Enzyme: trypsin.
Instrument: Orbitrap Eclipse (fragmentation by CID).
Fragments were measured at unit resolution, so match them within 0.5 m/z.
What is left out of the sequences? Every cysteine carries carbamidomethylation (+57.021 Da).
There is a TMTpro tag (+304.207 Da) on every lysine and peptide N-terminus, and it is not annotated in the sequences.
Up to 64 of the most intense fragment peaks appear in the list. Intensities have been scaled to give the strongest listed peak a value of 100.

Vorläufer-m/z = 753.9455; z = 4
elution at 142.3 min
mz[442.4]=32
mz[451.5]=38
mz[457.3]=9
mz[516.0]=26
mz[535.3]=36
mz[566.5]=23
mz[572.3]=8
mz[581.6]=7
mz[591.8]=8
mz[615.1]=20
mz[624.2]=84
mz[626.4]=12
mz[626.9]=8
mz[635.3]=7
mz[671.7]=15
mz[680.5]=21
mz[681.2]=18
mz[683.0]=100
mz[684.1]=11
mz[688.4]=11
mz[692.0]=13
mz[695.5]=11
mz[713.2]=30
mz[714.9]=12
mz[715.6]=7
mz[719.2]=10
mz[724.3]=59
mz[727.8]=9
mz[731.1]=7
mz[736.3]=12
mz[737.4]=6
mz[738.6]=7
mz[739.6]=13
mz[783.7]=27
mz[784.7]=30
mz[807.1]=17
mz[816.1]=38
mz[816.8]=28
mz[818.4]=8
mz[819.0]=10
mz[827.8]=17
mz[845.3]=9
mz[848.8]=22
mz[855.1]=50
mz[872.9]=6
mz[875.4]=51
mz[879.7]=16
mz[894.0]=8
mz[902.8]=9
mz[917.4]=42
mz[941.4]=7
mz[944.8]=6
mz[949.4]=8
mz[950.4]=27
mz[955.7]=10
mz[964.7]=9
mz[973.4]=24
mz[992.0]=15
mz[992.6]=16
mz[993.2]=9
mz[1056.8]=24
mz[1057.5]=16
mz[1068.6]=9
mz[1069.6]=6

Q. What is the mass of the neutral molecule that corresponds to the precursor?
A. Neutral mass: 3011.753 Da; formula: (m/z − 1.00728) × 4.

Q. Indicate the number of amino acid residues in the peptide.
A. It has 19 residues.

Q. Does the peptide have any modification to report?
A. None to report.

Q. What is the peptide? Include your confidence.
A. LYSTWIGGSILASLDTFKK
Assignment confidence: very strong

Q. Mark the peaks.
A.
y2(2+) 442.4
y1 451.5
y3(2+) 516.0
y4(2+) 566.5
b2 581.6
y5(2+) or y12-H2O(3+) 624.2
b9(2+) 635.3
b10-H2O(2+) 683.0
b10(2+) 692.0
b11-H2O(2+) 739.6
y9(2+) 816.1
b13-H2O(2+) 818.4
b13(2+) 827.8
y10(2+) 872.9
y12(2+) 944.8
b5 955.7
y13(2+) 973.4
b16(2+) 992.0
b17-H2O(2+) 1056.8
b6 1068.6
b6 M+1 1069.6

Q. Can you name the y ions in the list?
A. y1, y2, y3, y4, y9, y10, y12 and y13.

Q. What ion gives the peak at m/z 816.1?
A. The peak at m/z 816.1 is the ion y9(2+), which here means the last 9 residues (LASLDTFKK), charge 2+.

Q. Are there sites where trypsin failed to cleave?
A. Uncut after K18; total 1.

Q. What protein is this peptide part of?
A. Beta-centractin (Actr1b, Q8R5C5), residues 337 to 355; number of other genes with the same peptide: 1.